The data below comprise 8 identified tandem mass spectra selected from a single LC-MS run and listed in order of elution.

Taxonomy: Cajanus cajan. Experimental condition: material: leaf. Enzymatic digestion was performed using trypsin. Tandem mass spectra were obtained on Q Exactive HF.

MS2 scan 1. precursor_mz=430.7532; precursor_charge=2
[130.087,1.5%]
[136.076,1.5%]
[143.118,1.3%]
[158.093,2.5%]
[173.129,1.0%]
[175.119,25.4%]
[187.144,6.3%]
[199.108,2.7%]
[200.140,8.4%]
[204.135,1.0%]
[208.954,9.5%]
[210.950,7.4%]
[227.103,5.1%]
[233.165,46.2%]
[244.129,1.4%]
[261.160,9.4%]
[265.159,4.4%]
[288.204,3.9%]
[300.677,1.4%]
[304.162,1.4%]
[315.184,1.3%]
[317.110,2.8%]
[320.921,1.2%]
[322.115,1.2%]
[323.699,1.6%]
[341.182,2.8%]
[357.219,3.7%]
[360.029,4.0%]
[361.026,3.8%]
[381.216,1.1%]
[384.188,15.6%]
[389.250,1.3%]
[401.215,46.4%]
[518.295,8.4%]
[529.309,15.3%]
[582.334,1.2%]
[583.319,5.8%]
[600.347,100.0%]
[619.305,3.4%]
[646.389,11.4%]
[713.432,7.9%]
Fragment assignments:
| m/z | ion |
|---|---|
| 158.093 | y_1-NH3 |
| 175.119 | y_1 |
| 199.108 | internal PE-CO |
| 200.140 | internal AK |
| 227.103 | internal PE |
| 233.165 | a_2 |
| 261.160 | b_2 |
| 265.159 | y_4(2+) |
| 300.677 | y_5(2+) |
| 304.162 | y_2 |
| 357.219 | y_6(2+) |
| 384.188 | y_3-NH3 |
| 401.215 | y_3 |
| 529.309 | y_4 |
| 582.334 | y_5-H2O |
| 583.319 | y_5-NH3 |
| 600.347 | y_5 |
| 713.432 | y_6 |
Top candidate: FIAKPER (almost certain, 99%)
Mods: none | Taxon: Cajanus cajan | Stretches of unproven order: none

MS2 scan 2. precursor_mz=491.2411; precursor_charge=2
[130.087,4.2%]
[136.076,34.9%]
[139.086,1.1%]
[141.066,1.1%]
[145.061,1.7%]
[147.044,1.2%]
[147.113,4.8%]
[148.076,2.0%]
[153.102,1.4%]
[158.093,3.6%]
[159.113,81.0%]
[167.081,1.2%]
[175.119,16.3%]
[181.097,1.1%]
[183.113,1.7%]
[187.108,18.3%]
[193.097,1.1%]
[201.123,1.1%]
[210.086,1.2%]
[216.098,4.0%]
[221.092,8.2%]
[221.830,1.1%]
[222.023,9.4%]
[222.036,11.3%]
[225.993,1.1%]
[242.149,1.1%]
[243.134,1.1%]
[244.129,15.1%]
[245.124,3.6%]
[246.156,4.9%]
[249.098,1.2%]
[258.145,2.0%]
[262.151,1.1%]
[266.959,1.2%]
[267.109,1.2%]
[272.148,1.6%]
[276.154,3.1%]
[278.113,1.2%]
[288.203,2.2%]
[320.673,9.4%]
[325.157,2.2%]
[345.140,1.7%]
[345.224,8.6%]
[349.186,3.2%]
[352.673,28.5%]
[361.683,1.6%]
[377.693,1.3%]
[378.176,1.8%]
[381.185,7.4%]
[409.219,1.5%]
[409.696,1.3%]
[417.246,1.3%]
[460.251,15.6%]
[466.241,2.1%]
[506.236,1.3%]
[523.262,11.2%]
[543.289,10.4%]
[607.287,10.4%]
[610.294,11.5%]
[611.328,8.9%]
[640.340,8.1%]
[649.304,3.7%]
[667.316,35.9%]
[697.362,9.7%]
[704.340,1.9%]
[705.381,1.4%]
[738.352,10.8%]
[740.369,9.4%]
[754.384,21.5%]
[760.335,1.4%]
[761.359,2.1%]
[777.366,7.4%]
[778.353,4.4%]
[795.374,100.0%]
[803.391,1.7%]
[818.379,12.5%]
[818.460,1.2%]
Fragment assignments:
| m/z | ion |
|---|---|
| 145.061 | internal GS |
| 158.093 | y_1-NH3 |
| 159.113 | a_2 |
| 175.119 | y_1 |
| 187.108 | b_2 |
| 216.098 | internal AGS |
| 244.129 | b_3 |
| 245.124 | y_2-NH3 |
| 262.151 | y_2 |
| 325.157 | y_7-H2O(2+) |
| 409.219 | y_3 |
| 466.241 | y_4 |
| 506.236 | y_5-NH3 |
| 523.262 | y_5 |
| 610.294 | y_6 |
| 649.304 | y_7-H2O |
| 667.316 | y_7 |
| 738.352 | y_8 |
| 777.366 | y_9-H2O |
| 778.353 | y_9-NH3 |
| 795.374 | y_9 |
Top candidate: SVGAGSGGFSR (almost certain, 99%)
Mods: none | Taxon: Cajanus cajan | Stretches of unproven order: S1-V2
Further peaks fit a co-eluting peptide: YGGPM(ox)DVAR, 2+, precursor 491.23. Ions: b_2 221.092, y_2 246.156, b_3 278.113, y_3 345.224, y_4 460.251, y_5 607.287, y_6 704.340, y_7 761.359, y_8 818.379

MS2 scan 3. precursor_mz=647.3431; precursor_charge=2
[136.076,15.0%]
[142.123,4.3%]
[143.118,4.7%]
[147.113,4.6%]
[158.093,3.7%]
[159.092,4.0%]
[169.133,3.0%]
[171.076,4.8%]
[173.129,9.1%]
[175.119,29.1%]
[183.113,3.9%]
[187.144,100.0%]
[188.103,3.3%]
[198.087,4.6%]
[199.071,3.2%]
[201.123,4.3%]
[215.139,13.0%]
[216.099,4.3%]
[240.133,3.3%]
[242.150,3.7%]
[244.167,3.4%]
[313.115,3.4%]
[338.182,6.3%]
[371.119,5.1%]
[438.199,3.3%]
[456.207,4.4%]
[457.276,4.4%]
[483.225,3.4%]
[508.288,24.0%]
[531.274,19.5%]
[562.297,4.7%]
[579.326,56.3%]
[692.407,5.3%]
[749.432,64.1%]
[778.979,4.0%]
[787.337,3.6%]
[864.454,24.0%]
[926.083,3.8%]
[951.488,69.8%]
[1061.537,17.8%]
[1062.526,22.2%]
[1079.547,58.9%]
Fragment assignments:
| m/z | ion |
|---|---|
| 136.076 | imm Y |
| 158.093 | y_1-NH3 |
| 175.119 | y_1 |
| 187.144 | a_2 |
| 188.103 | internal QS-CO |
| 198.087 | internal QS-H2O |
| 215.139 | b_2 |
| 216.099 | internal QS |
| 242.150 | internal IQ |
| 338.182 | y_2 |
| 508.288 | y_4 |
| 531.274 | y_10-H2O(2+) |
| 562.297 | y_5-NH3 |
| 579.326 | y_5 |
| 692.407 | y_6 |
| 749.432 | y_7 |
| 864.454 | y_8 |
| 951.488 | y_9 |
| 1061.537 | y_10-H2O |
| 1062.526 | y_10-NH3 |
| 1079.547 | y_10 |
Top candidate: TIQSDGIAGLYR (almost certain, 99%)
Mods: none | Taxon: Cajanus cajan | Stretches of unproven order: T1-I2, G9-L10

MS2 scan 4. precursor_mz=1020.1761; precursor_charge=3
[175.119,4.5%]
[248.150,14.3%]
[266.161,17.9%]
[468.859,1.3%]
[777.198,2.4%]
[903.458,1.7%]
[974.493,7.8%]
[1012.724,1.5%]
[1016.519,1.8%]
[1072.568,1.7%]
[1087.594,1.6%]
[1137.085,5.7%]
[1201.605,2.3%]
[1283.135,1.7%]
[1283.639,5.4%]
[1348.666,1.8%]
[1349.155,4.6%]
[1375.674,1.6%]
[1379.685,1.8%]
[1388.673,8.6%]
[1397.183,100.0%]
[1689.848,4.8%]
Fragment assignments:
| m/z | ion |
|---|---|
| 175.119 | y_1 |
| 248.150 | b_2-H2O |
| 266.161 | b_2 |
| 903.458 | y_9 |
| 974.493 | y_10 |
| 1072.568 | y_20(2+) |
| 1087.594 | y_11 |
| 1137.085 | y_21(2+) |
| 1201.605 | y_22(2+) |
| 1283.135 | y_23(2+) |
| 1348.666 | y_24(2+) |
| 1379.685 | y_13 |
| 1388.673 | y_25-NH3(2+) |
| 1397.183 | y_25(2+) |
| 1689.848 | y_16 |
Top candidate: HKPMYEELANRPNVEYIAGGATQNSIR (highly likely, 90%)
Mods: none | Taxon: Cajanus cajan | Stretches of unproven order: H1-K2, L8-R11, P12-V14, E15-Y16, G19-I26

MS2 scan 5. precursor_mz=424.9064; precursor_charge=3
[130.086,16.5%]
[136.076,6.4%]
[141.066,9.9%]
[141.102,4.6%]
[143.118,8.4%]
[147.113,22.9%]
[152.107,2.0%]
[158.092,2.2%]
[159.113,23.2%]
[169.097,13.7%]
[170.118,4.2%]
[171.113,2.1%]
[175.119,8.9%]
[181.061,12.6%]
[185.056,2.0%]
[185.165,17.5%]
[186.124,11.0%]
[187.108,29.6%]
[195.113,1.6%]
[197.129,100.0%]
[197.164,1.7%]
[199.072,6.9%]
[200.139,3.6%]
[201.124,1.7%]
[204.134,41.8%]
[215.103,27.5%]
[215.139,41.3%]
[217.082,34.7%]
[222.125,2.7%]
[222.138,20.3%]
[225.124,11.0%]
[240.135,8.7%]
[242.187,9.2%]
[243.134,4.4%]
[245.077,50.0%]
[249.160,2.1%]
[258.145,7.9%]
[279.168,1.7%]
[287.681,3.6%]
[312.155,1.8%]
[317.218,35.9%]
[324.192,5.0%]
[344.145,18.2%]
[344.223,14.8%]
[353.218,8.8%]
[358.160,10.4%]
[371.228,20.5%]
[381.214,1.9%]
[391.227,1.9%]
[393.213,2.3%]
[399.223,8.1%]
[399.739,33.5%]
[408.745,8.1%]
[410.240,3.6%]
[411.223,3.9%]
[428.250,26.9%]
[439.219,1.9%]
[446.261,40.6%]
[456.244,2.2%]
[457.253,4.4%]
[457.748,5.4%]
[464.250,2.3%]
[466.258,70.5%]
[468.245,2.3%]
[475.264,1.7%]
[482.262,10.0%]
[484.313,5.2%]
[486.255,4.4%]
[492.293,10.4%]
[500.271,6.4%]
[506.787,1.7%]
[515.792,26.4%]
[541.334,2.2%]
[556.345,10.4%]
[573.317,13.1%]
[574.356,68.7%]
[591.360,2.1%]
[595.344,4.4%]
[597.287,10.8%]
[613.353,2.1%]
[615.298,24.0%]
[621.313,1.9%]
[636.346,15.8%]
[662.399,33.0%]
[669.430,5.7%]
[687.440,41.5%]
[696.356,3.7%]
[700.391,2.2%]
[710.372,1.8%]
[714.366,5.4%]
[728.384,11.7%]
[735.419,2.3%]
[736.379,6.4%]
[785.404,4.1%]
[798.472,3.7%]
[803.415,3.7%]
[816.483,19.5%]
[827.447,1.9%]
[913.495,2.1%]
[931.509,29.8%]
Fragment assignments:
| m/z | ion |
|---|---|
| 130.086 | y_1-NH3 |
| 143.118 | internal IG-CO |
| 147.113 | y_1 |
| 159.113 | y_3(2+) |
| 171.113 | internal IG |
| 186.124 | y_2-H2O |
| 187.108 | y_2-NH3 |
| 204.134 | y_2 |
| 215.103 | internal VD |
| 215.139 | a_2 |
| 217.082 | internal DE-CO |
| 225.124 | b_2-H2O |
| 242.187 | internal IK |
| 243.134 | b_2 |
| 245.077 | internal DE |
| 279.168 | y_5-NH3(2+) |
| 287.681 | y_5(2+) |
| 317.218 | y_3 |
| 324.192 | b_3-H2O |
| 344.145 | internal VDE |
| 344.223 | y_6(2+) |
| 353.218 | internal EIK-H2O |
| 358.160 | internal DEI |
| 371.228 | internal EIK |
| 399.739 | y_7-H2O(2+) |
| 408.745 | y_7(2+) |
| 428.250 | y_4-H2O |
| 439.219 | b_4-H2O |
| 446.261 | y_4 |
| 457.253 | y_8-H2O(2+) |
| 457.748 | y_8-NH3(2+) |
| 466.258 | y_8(2+) |
| 484.313 | internal IKEI |
| 486.255 | internal DEIK |
| 500.271 | internal EIKE |
| 506.787 | y_9-H2O(2+) |
| 515.792 | y_9(2+) |
| 556.345 | y_5-H2O |
| 574.356 | y_5 |
| 669.430 | y_6-H2O |
| 687.440 | y_6 |
| 798.472 | y_7-H2O |
| 816.483 | y_7 |
| 827.447 | b_7 |
| 913.495 | y_8-H2O |
| 931.509 | y_8 |
Top candidate: ELVDEIKEIGK (almost certain, 99%)
Mods: none | Taxon: Cajanus cajan | Stretches of unproven order: E1-L2
Further peaks fit a co-eluting peptide: SVAVFGIR, 2+, precursor 424.75. Ions: y_1 175.119, b_3 258.145, y_4 492.293, y_5 591.360, y_6 662.399

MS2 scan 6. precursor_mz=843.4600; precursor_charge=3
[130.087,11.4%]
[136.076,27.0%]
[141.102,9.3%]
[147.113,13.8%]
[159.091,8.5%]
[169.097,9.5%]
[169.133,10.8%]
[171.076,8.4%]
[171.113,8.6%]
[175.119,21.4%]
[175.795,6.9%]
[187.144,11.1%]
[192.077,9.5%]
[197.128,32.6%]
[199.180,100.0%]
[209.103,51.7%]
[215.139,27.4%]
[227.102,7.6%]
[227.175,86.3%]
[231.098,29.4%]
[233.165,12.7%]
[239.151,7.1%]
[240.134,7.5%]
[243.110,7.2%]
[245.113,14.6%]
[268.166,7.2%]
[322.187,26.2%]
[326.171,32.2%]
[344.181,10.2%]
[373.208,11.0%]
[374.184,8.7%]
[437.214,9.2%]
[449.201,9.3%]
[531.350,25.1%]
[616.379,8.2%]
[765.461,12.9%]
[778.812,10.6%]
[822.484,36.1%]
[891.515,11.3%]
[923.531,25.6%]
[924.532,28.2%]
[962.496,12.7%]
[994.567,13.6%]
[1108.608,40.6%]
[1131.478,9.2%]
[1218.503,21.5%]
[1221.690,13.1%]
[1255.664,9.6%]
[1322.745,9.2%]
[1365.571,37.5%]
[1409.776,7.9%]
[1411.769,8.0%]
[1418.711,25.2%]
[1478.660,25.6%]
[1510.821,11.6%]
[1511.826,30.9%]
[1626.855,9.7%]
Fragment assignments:
| m/z | ion |
|---|---|
| 130.087 | y_1-NH3 |
| 136.076 | imm Y |
| 147.113 | y_1 |
| 171.113 | internal GL |
| 187.144 | y_3(2+) |
| 197.128 | internal IT-H2O |
| 199.180 | a_2 |
| 215.139 | internal IT |
| 227.175 | b_2 |
| 231.098 | internal TE |
| 326.171 | internal ITE-H2O |
| 344.181 | internal ITE |
| 449.201 | internal YGLD |
| 531.350 | y_5 |
| 765.461 | y_7 |
| 822.484 | y_8 |
| 923.531 | y_9 |
| 924.532 | y_9 iso1 |
| 994.567 | y_10 |
| 1108.608 | y_11 |
| 1221.690 | y_12 |
| 1322.745 | y_13 |
| 1409.776 | y_14 |
| 1510.821 | y_15 |
Top candidate: LLITEYGLDTSTLNATGPHGTLLK (almost certain, 99%)
Mods: none | Taxon: Cajanus cajan | Stretches of unproven order: I3-D9, P18-H19, G20-T21

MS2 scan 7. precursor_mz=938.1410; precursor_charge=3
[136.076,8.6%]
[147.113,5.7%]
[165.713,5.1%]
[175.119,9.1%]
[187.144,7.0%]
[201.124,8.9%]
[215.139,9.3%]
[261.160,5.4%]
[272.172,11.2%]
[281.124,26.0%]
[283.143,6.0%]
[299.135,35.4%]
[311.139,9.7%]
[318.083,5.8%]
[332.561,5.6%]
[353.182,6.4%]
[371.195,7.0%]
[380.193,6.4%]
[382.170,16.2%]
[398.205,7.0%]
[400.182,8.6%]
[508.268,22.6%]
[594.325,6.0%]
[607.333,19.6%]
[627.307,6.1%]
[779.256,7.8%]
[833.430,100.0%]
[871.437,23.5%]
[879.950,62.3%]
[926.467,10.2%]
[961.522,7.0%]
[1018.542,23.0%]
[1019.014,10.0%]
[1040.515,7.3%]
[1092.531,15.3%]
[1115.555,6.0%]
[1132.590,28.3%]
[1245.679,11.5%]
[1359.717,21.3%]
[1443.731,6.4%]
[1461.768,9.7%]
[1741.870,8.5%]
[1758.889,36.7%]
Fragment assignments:
| m/z | ion |
|---|---|
| 136.076 | imm Y |
| 175.119 | y_1 |
| 187.144 | internal TI-CO |
| 201.124 | internal TV |
| 215.139 | internal TI |
| 261.160 | internal IF |
| 283.143 | internal FY-CO |
| 299.135 | b_4-H2O |
| 311.139 | internal FY |
| 398.205 | b_5-H2O |
| 400.182 | internal PSNT |
| 508.268 | y_3 |
| 607.333 | y_4 |
| 627.307 | internal PSNTNL |
| 833.430 | y_6 |
| 871.437 | y_15-NH3(2+) |
| 879.950 | y_15(2+) |
| 961.522 | y_7 |
| 1018.542 | y_8 |
| 1115.555 | y_9-NH3 |
| 1132.590 | y_9 |
| 1245.679 | y_10 |
| 1359.717 | y_11 |
| 1443.731 | y_12-NH3 |
| 1741.870 | y_15-NH3 |
| 1758.889 | y_15 |
Top candidate: AGSTVTIFYNPSNTNLNGKPEVWFR (highly likely, 90%)
Mods: none | Taxon: Cajanus cajan | Stretches of unproven order: A1-N10, P11-T14, P20-E21, W23-F24

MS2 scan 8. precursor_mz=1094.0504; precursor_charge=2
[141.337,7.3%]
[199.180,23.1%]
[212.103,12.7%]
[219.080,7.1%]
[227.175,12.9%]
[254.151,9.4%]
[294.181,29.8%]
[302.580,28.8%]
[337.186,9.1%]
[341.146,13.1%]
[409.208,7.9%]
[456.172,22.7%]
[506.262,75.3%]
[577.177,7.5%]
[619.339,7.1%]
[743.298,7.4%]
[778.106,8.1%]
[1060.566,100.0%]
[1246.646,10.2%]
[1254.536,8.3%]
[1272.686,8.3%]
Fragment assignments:
| m/z | ion |
|---|---|
| 199.180 | a_2 |
| 212.103 | internal PN |
| 227.175 | b_2 |
| 254.151 | internal PGV |
| 294.181 | y_2 |
| 341.146 | internal PNE |
| 409.208 | y_3 |
| 456.172 | internal PNED |
| 506.262 | y_4 |
| 619.339 | y_5 |
| 743.298 | internal PNEDTW |
| 1060.566 | y_10 |
| 1246.646 | y_11 |
Top candidate: ILGTPNEDTWPGVTSLPDFK (highly likely, 90%)
Mods: none | Taxon: Cajanus cajan | Stretches of unproven order: G3-T9, P11-S15, F19-K20